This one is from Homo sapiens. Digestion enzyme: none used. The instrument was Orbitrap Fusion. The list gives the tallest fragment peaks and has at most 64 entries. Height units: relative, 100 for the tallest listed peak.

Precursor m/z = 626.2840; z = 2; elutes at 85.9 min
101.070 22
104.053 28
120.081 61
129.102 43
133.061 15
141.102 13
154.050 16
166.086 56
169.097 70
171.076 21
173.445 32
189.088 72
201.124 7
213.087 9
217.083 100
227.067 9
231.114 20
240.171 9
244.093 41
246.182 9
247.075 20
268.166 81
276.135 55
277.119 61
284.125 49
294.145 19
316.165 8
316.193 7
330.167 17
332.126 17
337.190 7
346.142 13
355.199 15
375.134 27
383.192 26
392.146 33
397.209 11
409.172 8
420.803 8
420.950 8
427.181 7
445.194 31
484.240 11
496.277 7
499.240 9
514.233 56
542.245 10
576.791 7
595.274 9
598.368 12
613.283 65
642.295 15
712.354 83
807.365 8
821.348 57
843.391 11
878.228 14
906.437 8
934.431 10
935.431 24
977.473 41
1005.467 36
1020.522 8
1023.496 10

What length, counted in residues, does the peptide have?
It has 11 residues.

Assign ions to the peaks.
101.070 is imm(Q) | 104.053 is imm(M) | 120.081 is imm(F) | 141.102 is int. PA-28 | 166.086 is y1 | 169.097 is int. PA | 189.088 is a2 | 213.087 is int. DP | 217.083 is b2 | 244.093 is int. DQ | 247.075 is int. MD | 268.166 is int. PAV | 276.135 is y2-18 | 277.119 is y2-17 | 284.125 is int. DPA | 294.145 is y2 | 330.167 is b3 | 346.142 is int. VMD | 375.134 is int. MDQ | 383.192 is int. DPAV | 392.146 is y3-17 | 397.209 is int. LDPA | 409.172 is y3 | 427.181 is b4-18 | 445.194 is b4 | 514.233 is int. PAVMD | 542.245 is b5 | 595.274 is b6-18 | 613.283 is b6 | 642.295 is int. PAVMDQ | 712.354 is b7 | 807.365 is y7 | 843.391 is b8

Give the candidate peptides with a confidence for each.
SELDPAVMDQF
How sure: very strong

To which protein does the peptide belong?
S-adenosylmethionine decarboxylase proenzyme (AMD1, P17707), residues 182 to 192.